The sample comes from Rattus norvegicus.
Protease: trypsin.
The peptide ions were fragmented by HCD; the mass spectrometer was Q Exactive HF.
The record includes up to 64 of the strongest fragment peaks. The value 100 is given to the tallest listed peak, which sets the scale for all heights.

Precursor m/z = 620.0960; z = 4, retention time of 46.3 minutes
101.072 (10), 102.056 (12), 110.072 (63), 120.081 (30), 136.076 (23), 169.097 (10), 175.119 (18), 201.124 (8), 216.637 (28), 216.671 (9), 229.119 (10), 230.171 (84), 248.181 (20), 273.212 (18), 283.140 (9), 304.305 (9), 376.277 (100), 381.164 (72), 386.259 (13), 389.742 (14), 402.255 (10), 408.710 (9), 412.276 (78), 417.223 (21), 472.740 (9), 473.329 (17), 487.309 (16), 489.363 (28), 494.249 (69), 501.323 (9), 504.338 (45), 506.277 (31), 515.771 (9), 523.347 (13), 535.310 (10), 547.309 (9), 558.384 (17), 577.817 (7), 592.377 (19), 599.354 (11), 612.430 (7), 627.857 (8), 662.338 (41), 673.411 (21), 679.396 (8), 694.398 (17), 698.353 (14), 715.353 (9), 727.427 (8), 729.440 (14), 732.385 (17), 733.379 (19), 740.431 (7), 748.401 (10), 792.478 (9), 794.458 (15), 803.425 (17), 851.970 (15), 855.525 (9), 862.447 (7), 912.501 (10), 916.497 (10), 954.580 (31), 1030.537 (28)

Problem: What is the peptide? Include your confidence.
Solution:
* [+229.1629]-C[+47.9847]IPALDSLK[+229.1629]PANEDQK[+229.1629], probability 0.90

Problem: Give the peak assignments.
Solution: 376.277 = y1 | 230.171 = intact tag | 381.164 = b1 | 494.249 = b2 | 504.338 = y2 | 662.338 = b4 | 1030.537 = y7 | 673.411 = int DSLK[+229.1629] | 694.398 = y8(2+) | 558.384 = int SLK[+229.1629] | 487.309 = y2-NH3 | 794.458 = y10(2+) | 851.970 = y11(2+) | 102.056 = E immonium | 748.401 = y4 | 101.072 = Q immonium | 283.140 = int PAN | 515.771 = y7(2+) | 862.447 = y5

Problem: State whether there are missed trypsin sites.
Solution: Zero missed sites.

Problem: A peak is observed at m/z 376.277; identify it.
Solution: The annotation at m/z 376.277 is y1, which stands for the last residue (K), charge 1+.

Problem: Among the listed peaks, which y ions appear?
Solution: y1, y2, y4, y5, y7, y8, y10 and y11.

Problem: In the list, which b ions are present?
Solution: b1, b2 and b4.